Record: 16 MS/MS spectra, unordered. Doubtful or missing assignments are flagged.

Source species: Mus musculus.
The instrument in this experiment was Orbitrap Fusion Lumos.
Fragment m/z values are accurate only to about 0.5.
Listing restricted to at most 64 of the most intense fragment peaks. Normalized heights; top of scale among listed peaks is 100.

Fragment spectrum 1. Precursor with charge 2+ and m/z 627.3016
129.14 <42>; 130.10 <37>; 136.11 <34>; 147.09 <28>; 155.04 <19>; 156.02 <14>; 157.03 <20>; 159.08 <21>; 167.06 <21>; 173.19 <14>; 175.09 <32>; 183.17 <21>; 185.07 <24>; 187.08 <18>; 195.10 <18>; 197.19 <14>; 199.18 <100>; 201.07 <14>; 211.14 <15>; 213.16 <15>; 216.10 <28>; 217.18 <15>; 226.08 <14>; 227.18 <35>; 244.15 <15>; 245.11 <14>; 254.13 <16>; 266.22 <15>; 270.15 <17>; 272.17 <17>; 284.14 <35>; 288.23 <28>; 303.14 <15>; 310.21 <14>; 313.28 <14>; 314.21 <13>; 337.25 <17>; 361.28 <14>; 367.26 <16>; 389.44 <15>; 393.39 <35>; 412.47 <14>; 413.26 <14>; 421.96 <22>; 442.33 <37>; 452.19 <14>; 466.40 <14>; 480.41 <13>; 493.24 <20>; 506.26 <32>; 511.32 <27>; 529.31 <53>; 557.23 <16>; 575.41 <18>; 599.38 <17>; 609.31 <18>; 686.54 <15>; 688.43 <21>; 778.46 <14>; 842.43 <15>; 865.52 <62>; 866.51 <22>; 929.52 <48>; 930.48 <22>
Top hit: LISGPLS[Phospho]PM[Oxidation]SR
ID confidence: 98%
Bonds covered: 5 of 10 | Protein match: Protein PRRC2A (Prrc2a, Q7TSC1) | Position in protein: 1211-1221 | Protein's organism: Mus musculus | Residues the ladder does not order: S3-G4, P5-L6, P8-S10
Matched peaks:
  157.03 y1-H2O
  175.09 y1
  199.18 a2
  227.18 b2
  244.15 y2-H2O
  337.25 y5^2
  442.33 y7^2
  506.26 y4
  575.41 y5-H3PO4
  688.43 y6-H3PO4
  842.43 y8-H3PO4
  929.52 y9-H3PO4
  930.48 y9-H3PO4 M+1

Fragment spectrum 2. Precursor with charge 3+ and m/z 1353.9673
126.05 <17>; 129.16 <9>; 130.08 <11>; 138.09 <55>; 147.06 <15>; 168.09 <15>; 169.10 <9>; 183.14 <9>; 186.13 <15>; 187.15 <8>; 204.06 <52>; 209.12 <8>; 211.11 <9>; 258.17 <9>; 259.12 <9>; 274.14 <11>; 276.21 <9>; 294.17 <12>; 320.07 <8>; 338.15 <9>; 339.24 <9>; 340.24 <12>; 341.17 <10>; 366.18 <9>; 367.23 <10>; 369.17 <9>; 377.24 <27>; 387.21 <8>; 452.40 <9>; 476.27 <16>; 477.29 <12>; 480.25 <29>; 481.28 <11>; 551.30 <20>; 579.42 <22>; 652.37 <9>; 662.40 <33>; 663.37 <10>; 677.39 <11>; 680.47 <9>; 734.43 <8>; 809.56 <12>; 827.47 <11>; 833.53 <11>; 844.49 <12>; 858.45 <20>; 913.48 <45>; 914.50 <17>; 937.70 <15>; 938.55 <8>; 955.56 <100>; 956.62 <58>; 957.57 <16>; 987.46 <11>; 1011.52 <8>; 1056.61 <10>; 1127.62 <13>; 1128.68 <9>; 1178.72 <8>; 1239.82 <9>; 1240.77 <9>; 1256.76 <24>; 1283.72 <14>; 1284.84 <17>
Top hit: no peptide assigned

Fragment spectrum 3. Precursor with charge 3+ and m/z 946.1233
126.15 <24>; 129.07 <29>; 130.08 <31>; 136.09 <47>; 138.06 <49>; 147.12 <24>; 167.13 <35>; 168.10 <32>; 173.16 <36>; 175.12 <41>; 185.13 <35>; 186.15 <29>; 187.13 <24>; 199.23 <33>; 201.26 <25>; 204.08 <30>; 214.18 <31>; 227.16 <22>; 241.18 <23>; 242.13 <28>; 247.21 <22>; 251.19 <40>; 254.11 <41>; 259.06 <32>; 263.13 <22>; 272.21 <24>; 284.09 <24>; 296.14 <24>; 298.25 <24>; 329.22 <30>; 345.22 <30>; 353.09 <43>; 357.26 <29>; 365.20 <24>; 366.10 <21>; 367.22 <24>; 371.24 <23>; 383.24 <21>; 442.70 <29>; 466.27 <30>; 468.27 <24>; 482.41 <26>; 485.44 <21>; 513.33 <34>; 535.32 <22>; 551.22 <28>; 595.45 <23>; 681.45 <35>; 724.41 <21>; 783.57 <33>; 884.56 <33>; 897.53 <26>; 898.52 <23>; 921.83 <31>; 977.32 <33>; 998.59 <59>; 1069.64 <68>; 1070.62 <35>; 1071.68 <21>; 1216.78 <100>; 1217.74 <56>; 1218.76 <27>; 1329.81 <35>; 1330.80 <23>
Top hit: ESPSEGS[Phospho]LQPSSIQIFANTSTLHGIR
ID confidence: 35%
Not ruled out: ES[Phospho]PSEGSLQPSSIQIFANTSTLHGIR - 25%; ESPSEGSLQPSS[Phospho]IQIFANTSTLHGIR - 10%; ESPSEGSLQPS[Phospho]SIQIFANTSTLHGIR - 10%
Protein match: Acid-sensing ion channel 2 (Asic2, Q925H0) | Position in protein: 5-30 | Protein's organism: Mus musculus
Matched peaks (first sequence):
  173.16 y3^2
  175.12 y1
  201.26 b4^2
  296.14 b3-H2O
  298.25 y5^2
  345.22 y3
  383.24 b4-H2O
  482.41 y4
  535.32 y10^2
  595.45 y5
  681.45 b13-H2O^2
  783.57 y7
  884.56 y8
  921.83 y17^2
  977.32 b18^2 or b9-H2O
  998.59 y9
  1069.64 y10
  1070.62 y10 M+1
  1216.78 y11
  1217.74 y11 M+1
  1329.81 y12
  1330.80 y12 M+1

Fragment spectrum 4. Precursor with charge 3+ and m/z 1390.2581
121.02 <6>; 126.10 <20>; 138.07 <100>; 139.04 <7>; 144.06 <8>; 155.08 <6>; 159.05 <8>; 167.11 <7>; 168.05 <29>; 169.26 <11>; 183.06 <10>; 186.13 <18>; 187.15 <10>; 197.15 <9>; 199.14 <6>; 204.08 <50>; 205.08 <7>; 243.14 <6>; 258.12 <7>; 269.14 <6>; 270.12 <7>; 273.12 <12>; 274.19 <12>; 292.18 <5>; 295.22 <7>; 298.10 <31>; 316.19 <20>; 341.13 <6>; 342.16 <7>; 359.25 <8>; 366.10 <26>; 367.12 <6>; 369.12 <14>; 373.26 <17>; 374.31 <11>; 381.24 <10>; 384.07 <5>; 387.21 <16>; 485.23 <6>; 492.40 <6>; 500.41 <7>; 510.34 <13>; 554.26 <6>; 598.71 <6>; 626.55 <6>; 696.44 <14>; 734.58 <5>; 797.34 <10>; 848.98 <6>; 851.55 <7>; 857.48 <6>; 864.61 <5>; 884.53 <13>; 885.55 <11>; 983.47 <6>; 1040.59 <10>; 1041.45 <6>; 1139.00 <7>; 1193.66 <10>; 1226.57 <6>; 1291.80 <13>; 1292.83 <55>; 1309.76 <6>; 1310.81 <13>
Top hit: unidentified

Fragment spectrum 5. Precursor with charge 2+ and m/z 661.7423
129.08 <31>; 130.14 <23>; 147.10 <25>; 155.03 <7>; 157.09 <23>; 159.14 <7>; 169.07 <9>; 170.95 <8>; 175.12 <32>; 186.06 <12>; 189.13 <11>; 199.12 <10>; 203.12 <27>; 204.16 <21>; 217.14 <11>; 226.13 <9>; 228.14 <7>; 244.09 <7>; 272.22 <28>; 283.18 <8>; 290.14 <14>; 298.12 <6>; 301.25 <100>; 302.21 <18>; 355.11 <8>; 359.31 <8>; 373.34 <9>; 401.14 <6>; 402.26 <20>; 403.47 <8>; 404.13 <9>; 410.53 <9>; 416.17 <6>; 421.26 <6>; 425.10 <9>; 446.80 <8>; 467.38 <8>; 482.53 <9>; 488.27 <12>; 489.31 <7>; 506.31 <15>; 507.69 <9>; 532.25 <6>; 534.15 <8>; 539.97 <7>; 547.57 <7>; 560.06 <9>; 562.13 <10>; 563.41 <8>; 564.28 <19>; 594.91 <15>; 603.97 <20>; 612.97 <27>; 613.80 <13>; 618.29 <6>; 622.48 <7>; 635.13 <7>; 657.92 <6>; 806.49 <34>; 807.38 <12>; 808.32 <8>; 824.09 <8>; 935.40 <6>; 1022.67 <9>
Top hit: SDSEGSDYT[Phospho]PGK
ID confidence: 70%
Not ruled out: SDSEGS[Phospho]DYTPGK - 25%
Protein match: Chromodomain-helicase-DNA-binding protein 4 (Chd4, Q6PDQ2) | Position in protein: 96-107 | Protein's organism: Mus musculus
Matched peaks (first sequence):
  129.08 y1-H2O
  147.10 y1
  175.12 a2
  186.06 y2-H2O or b2-NH3
  203.12 b2
  204.16 y2
  272.22 b3-H2O
  283.18 y3-H2O
  290.14 b3
  301.25 y3
  401.14 b4-H2O
  612.97 p-H3PO4^2
  618.29 y11^2
  806.49 y8-H3PO4
  807.38 y8-H3PO4 M+1
  935.40 y9-H3PO4

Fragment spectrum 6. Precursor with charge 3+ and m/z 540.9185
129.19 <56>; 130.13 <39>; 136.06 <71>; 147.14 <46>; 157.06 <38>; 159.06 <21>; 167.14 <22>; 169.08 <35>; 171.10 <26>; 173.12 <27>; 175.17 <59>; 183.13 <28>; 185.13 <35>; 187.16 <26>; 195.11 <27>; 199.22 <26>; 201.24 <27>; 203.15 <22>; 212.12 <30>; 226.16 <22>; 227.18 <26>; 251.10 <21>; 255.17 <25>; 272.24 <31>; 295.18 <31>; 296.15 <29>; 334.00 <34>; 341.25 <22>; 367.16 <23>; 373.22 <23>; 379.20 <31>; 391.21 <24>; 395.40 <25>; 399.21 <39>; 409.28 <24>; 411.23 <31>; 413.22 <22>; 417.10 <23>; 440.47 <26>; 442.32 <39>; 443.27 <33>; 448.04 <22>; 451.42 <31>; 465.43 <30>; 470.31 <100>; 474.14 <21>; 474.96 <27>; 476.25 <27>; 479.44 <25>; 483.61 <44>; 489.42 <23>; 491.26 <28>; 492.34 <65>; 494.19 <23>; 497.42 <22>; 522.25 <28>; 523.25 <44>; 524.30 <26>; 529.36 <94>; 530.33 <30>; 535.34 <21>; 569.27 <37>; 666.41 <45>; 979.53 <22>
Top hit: ISYTPPES[Phospho]PVASHR
ID confidence: 98%
Bonds covered: 7 of 13 | Protein match: Transcription factor ETV6 (Etv6, P97360) | Position in protein: 15-28 | Protein's organism: Mus musculus | Residues the ladder does not order: I1-S2, Y3-E7, S12-H13
Matched peaks:
  136.06 imm Y
  173.12 a2
  175.17 y1
  183.13 b2-H2O
  201.24 b2
  399.21 y3
  417.10 y7^2
  470.31 y4
  569.27 y5
  666.41 y6

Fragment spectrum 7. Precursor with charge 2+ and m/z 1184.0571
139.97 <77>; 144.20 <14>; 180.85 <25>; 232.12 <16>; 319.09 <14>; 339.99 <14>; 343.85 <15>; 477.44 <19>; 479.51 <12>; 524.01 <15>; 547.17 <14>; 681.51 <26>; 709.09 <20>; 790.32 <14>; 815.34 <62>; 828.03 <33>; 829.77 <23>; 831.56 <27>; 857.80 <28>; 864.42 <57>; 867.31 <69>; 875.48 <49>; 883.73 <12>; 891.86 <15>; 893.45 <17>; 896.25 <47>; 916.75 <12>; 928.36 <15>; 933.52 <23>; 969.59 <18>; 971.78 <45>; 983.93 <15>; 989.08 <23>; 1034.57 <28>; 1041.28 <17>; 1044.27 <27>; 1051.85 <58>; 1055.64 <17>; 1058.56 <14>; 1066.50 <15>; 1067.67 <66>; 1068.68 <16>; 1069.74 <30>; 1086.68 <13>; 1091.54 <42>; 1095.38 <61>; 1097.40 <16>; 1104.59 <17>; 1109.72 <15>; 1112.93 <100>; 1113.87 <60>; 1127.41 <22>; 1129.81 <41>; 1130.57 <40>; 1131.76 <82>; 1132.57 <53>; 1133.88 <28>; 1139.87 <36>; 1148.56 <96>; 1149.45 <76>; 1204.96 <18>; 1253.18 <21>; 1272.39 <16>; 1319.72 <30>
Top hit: no confident match

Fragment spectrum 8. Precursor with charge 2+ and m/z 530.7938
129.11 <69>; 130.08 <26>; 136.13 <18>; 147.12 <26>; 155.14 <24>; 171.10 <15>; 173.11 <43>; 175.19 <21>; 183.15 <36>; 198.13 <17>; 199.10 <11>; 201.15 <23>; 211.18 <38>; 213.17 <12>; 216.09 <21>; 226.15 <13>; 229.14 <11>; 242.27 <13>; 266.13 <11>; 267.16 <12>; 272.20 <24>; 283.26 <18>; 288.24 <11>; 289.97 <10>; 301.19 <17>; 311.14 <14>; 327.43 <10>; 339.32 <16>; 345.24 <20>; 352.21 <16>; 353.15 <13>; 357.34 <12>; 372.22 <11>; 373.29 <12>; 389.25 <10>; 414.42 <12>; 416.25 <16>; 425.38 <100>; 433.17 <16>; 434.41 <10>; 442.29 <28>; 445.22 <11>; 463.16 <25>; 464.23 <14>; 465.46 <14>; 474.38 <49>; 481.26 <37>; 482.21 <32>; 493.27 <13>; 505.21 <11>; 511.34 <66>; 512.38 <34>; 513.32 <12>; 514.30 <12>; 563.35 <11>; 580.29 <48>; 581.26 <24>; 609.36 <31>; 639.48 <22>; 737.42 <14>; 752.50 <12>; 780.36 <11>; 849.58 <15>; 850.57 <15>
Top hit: IPLKPS[Phospho]PTK
ID confidence: 95%
Bonds covered: 6 of 8 | Protein match: Phosphatidylinositol 4-phosphate 5-kinase type-1 alpha (Pip5k1a, P70182) | Position in protein: 438-446 | Protein's organism: Mus musculus | Residues the ladder does not order: P5-S6, P7-T8
Matched peaks:
  129.11 y1-H2O
  147.12 y1
  183.15 a2
  211.18 b2
  345.24 y3
  425.38 y8-H3PO4^2
  474.38 y8^2
  511.34 y5-H3PO4
  609.36 y5
  639.48 y6-H3PO4
  737.42 y6
  752.50 y7-H3PO4
  849.58 y8-H3PO4
  850.57 y7

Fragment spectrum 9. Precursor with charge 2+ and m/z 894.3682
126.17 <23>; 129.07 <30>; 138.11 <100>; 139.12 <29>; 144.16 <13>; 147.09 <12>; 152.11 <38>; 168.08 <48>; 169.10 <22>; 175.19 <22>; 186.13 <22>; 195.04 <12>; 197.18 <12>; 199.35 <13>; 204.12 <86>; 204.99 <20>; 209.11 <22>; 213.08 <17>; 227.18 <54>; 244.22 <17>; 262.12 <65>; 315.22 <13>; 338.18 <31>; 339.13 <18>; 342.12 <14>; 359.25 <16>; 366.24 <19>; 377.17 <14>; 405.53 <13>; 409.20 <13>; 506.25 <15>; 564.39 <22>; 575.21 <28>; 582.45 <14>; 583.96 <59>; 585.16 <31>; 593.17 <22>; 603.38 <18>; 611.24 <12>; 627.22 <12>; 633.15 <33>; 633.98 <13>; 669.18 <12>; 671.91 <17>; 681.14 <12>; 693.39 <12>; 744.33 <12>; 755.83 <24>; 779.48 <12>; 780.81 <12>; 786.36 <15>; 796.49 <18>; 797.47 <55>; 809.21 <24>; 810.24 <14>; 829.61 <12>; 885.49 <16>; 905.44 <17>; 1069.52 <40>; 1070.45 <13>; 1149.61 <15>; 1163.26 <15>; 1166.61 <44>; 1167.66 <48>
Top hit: EPEPAPPYHS[Phospho]PEDSR
ID confidence: 99%
Bonds covered: 6 of 14 | Protein match: Potassium voltage-gated channel subfamily KQT member 2 (Kcnq2, Q9Z351) | Position in protein: 672-686 | Protein's organism: Mus musculus | Residues the ladder does not order: E1-P2, E3-A5, P7-E12
Matched peaks:
  175.19 y1
  199.35 a2
  209.11 b2-H2O
  227.18 b2
  244.22 y2-H2O
  262.12 y2
  338.18 b3-H2O
  359.25 y3-H2O
  377.17 y3
  506.25 y4 or b5-H2O
  583.96 y10-H3PO4^2
  603.38 y5 or b6-H2O
  633.15 y10^2
  885.49 p-H2O^2
  1069.52 y9-H3PO4
  1166.61 y10-H3PO4
  1167.66 y9

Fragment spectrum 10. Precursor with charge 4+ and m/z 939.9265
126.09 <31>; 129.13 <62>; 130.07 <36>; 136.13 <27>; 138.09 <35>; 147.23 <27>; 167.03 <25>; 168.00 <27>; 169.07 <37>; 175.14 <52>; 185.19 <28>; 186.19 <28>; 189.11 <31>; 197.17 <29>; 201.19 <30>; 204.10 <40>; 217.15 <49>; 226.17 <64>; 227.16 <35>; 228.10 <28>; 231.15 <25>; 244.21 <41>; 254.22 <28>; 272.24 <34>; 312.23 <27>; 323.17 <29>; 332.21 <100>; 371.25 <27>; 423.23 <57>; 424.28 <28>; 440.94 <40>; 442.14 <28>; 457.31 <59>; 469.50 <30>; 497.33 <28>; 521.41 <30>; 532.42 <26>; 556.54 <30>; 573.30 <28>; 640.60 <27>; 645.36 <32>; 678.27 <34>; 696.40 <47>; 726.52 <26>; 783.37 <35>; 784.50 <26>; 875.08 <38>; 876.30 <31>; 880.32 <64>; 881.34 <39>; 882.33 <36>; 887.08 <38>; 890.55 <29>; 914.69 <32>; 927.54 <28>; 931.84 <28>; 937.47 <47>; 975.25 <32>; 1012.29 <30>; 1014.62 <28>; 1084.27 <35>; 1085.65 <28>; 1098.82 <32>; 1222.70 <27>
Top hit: no confident match

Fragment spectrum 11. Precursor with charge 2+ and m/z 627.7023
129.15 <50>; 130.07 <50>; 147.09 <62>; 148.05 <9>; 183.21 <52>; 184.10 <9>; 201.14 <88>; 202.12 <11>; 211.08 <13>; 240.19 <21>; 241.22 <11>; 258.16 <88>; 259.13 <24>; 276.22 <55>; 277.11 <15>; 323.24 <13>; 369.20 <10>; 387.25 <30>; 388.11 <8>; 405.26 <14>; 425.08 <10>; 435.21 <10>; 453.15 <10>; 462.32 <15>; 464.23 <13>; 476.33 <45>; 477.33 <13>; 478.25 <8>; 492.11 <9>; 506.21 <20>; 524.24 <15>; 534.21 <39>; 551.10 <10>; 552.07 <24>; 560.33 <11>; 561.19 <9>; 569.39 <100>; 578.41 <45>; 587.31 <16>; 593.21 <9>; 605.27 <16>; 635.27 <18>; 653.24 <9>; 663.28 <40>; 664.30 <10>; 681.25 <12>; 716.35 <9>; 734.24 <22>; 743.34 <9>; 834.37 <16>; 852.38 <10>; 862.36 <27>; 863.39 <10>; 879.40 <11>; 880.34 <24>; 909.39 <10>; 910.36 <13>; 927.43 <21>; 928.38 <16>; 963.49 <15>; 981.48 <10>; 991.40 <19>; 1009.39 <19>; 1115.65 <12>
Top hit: DEY[Phospho]MEDDEK as its M+1 isotope
ID confidence: 99%
Bonds covered: 5 of 8 | Protein match: Spliceosome-associated protein CWC27 homolog (Cwc27, Q3TKY6) | Position in protein: 271-279 | Protein's organism: Mus musculus | Residues the ladder does not order: D1-E2, Y3-M4
Matched peaks:
  129.15 y1-H2O
  130.07 y1-NH3
  147.09 y1
  258.16 y2-H2O
  276.22 y2
  506.21 y4
  635.27 y5
  1009.39 y7

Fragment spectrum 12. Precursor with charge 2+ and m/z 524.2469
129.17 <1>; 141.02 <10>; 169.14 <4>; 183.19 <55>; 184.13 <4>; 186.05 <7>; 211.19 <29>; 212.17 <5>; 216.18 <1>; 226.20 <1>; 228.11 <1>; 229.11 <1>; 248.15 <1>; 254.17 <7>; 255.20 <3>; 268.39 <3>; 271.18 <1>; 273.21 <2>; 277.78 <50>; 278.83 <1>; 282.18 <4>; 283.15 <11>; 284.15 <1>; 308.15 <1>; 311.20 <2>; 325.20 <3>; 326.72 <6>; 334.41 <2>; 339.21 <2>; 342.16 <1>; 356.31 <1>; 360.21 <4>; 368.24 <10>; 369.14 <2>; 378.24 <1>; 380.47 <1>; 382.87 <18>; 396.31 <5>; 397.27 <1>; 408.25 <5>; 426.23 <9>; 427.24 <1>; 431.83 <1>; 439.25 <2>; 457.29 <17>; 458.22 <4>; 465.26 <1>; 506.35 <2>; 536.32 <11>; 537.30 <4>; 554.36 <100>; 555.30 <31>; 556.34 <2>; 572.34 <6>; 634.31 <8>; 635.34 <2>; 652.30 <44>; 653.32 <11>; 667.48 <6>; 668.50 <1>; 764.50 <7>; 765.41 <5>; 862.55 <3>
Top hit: GGAPLPPSGS[Phospho]K
ID confidence: 85%
Not ruled out: GGAPLPPS[Phospho]GSK - 10%
Bonds covered: 4 of 10 | Protein match: Vesicular inhibitory amino acid transporter (Slc32a1, O35633) | Position in protein: 88-98 | Protein's organism: Mus musculus | Residues the ladder does not order: G1-A3, P7-K11
Matched peaks (first sequence):
  169.14 b3-NH3
  186.05 b3
  216.18 y2-H3PO4
  273.21 y3-H3PO4
  277.78 y6-H3PO4^2
  283.15 b4
  326.72 y6^2
  360.21 y4-H3PO4
  368.24 a5
  382.87 y8-H3PO4^2
  396.31 b5
  397.27 b5 M+1
  457.29 y5-H3PO4
  554.36 y6-H3PO4
  555.30 y5
  556.34 y5 M+1
  572.34 b7-H2O
  634.31 y6-H2O
  652.30 y6
  653.32 y6 M+1
  667.48 y7-H3PO4
  668.50 y7-H3PO4 M+1
  764.50 y8-H3PO4
  862.55 y8

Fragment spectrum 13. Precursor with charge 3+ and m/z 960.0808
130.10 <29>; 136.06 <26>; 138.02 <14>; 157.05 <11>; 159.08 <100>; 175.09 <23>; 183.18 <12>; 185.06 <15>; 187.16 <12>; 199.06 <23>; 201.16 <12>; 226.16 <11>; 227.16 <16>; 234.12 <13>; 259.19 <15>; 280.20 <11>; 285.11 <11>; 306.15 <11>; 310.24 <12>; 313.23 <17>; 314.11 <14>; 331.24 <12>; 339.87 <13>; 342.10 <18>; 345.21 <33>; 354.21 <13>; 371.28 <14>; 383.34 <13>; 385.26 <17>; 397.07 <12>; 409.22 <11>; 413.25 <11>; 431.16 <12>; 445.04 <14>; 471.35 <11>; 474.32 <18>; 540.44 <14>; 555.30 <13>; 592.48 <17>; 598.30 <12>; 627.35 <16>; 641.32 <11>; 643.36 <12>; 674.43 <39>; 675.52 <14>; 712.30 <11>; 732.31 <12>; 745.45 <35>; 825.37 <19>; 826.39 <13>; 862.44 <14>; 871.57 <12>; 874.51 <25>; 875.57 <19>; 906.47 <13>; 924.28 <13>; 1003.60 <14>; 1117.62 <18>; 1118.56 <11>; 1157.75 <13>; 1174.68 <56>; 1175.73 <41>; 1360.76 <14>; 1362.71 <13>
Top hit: not identified

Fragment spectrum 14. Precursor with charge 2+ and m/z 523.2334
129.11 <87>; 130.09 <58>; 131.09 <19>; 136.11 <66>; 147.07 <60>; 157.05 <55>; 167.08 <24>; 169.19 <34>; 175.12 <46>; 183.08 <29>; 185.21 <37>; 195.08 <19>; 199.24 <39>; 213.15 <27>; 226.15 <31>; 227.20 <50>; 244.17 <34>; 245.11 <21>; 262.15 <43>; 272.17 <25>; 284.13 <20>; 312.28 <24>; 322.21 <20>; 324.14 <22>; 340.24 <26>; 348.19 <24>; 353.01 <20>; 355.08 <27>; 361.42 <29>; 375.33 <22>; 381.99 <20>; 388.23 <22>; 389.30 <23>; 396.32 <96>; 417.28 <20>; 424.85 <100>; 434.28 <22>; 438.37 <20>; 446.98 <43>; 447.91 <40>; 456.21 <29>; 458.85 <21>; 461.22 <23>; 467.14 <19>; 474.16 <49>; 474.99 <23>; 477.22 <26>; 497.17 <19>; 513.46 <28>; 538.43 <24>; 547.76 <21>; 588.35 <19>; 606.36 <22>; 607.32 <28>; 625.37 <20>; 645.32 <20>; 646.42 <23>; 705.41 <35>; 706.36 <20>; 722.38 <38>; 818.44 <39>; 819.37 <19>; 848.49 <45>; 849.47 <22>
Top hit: VGS[Phospho]PSYLDK
ID confidence: 99%
Bonds covered: 7 of 8 | Protein match: Mitogen-activated protein kinase 4 (Mapk4, Q6P5G0) | Position in protein: 428-436 | Protein's organism: Mus musculus | Residues the ladder does not order: V1-G2
Matched peaks:
  129.11 a2
  136.11 imm Y
  147.07 y1
  157.05 b2
  226.15 b3-H3PO4
  262.15 y2
  324.14 b3
  375.33 y3
  396.32 y7-H3PO4^2
  424.85 y8-H3PO4^2
  474.16 p-H3PO4^2
  538.43 y4
  607.32 y5-H2O
  625.37 y5
  722.38 y6
  848.49 y8-H3PO4
  849.47 y8-H3PO4 M+1

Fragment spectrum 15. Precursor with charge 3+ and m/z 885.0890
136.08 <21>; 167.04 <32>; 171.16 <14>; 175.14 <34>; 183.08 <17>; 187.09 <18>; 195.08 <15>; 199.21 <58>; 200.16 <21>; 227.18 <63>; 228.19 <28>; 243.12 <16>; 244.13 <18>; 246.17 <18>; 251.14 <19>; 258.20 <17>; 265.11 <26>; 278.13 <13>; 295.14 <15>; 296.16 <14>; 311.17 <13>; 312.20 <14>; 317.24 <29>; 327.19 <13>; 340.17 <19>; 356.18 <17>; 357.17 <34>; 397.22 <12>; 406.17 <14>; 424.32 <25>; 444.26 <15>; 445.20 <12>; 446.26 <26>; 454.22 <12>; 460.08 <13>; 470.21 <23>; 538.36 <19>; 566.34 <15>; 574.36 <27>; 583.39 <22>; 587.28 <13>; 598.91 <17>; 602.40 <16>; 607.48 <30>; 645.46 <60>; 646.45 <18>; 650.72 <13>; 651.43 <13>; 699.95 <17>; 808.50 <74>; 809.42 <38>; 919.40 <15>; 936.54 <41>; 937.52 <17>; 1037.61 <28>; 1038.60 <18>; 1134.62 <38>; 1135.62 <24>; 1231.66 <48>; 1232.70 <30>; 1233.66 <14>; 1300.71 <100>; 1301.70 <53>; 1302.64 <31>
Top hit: ILLENLGEASSQPS[Phospho]PTQYAQEAAR
ID confidence: 98%
Bonds covered: 13 of 23 | Protein match: Intermembrane lipid transfer protein VPS13C (Vps13c, Q8BX70) | Position in protein: 1878-1901 | Protein's organism: Mus musculus | Residues the ladder does not order: L3-N5, L6-Q12, P13-S14
Matched peaks:
  136.08 imm Y
  175.14 y1
  199.21 a2
  227.18 b2
  246.17 y2
  317.24 y3
  446.26 y4
  566.34 b5-NH3
  574.36 y5
  583.39 b5
  602.40 y11-H3PO4^2
  645.46 y6
  646.45 y6 M+1
  699.95 y12^2
  808.50 y7
  809.42 y7 M+1
  936.54 y8
  937.52 y8 M+1
  1037.61 y9
  1038.60 y9 M+1
  1134.62 y10
  1135.62 y10 M+1
  1300.71 y12-H3PO4

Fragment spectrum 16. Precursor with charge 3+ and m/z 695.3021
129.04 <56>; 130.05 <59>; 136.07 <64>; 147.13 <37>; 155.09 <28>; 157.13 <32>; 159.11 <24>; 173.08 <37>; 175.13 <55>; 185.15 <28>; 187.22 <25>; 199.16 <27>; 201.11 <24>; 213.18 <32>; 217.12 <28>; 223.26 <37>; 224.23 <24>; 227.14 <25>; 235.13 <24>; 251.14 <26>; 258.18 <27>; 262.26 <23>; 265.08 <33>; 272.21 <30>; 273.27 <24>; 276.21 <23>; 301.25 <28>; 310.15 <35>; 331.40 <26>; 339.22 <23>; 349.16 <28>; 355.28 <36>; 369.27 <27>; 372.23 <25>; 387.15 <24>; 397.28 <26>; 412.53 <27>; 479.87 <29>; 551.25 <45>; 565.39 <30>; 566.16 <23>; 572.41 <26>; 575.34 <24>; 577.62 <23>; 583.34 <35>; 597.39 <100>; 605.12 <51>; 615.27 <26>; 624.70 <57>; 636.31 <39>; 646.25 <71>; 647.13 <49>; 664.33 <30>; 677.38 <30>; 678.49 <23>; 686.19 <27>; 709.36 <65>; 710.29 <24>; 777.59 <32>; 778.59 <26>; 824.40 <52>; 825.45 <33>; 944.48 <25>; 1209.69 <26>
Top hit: not identified